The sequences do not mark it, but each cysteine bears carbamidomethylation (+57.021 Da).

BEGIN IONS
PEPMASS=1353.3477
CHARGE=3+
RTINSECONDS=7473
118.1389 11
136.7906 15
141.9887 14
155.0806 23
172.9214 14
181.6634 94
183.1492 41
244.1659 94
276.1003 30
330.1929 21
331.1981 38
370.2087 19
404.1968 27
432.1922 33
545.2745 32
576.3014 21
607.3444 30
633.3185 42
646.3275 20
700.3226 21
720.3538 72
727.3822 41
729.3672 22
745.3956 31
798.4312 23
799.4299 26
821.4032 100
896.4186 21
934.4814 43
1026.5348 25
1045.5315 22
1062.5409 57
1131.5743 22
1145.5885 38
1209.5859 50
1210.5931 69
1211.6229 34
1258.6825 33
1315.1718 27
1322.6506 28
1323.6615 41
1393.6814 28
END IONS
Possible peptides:
  GM[Oxidation]QVLTVADLLASDPIGPIEVGEDDLALM[Oxidation]QLTSGSTGSPK (0.90)
Mods: oxidation on M2 and oxidation on M29
Theoretical neutral mass: 4057.0123 Da
Explained intensity: 74%
Bonds covered: 15 of 39
From protein: Putative ligase Rv1013 (pks16, O05598)
Protein positions: 129-168
Taxon: Mycobacterium tuberculosis
Residues whose order the peaks leave open: G1-V4, A8-L26, S35-G37, P39-K40
What each peak is:
- y2 +PK, 244.1659
- y3 +S, 331.1981
- y6 +STG, 576.3014
- y7 +G, 633.3185
- y8 +S, 720.3538
- y9 +T, 821.4032
- y10 +L, 934.4814
- y11 +Q, 1062.5409
- y12 +M[Oxidation], 1209.5859
- y13 +L, 1322.6506
- y14 +A, 1393.6814
- b4, 432.1922
- b5 +L, 545.2745
- b6 +T, 646.3275
- b7 +V, 745.3956
- y4-H2O, 370.2087
- y11-NH3, 1045.5315
- y12-CH4SO, 1145.5885
- b7-H2O, 727.3822
- b8-H2O, 798.4312
- b10-H2O, 1026.5348
- b12-NH3, 1211.6229
- a4, 404.1968
- GP internal, 155.0806
- M[Oxidation]Q internal, 276.1003
- PIGPIE internal, 607.3444
- y12 isotope, 1210.5931
- y13 isotope, 1323.6615

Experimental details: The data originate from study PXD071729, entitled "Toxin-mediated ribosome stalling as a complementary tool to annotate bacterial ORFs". Organism: Mycobacterium tuberculosis H37Rv. Proteins were digested with trypsin. The instrument was Orbitrap Eclipse.